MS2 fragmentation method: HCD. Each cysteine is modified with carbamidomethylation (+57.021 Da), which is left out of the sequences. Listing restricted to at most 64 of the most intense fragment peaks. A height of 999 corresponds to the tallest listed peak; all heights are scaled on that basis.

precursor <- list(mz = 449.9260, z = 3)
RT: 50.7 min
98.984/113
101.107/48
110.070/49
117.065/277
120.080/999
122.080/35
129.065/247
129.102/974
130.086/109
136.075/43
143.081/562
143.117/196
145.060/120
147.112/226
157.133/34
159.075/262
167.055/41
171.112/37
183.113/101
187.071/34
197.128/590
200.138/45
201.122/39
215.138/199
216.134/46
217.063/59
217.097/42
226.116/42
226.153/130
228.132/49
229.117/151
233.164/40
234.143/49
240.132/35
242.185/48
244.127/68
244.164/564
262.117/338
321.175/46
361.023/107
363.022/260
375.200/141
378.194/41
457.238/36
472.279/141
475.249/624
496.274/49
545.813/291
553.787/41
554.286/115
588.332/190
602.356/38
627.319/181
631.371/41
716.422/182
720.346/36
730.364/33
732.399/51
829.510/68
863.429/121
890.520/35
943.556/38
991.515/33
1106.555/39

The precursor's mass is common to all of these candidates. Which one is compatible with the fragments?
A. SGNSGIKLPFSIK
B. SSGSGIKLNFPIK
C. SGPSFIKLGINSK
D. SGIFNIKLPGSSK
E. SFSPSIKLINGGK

D
Matches among the b and y ions: 3 for A, 3 for B, 5 for C, 13 for D and 2 for E.

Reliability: 99%
Labelled peaks: imm K (101.107), a2 (117.065), imm F (120.080), y1-H2O (129.102), y1-NH3 (130.086), b2 (145.060), y1 (147.112), y2-H2O (216.134), y2 (234.143), b3-H2O (240.132), y3 (321.175), internal-IFN (375.200), y4 (378.194), y5-H2O (457.238), y9^2 (472.279), y5 (475.249), y10^2 (545.813), y6 (588.332), y11^2 (602.356), y7 (716.422), y8 (829.510), y9 (943.556)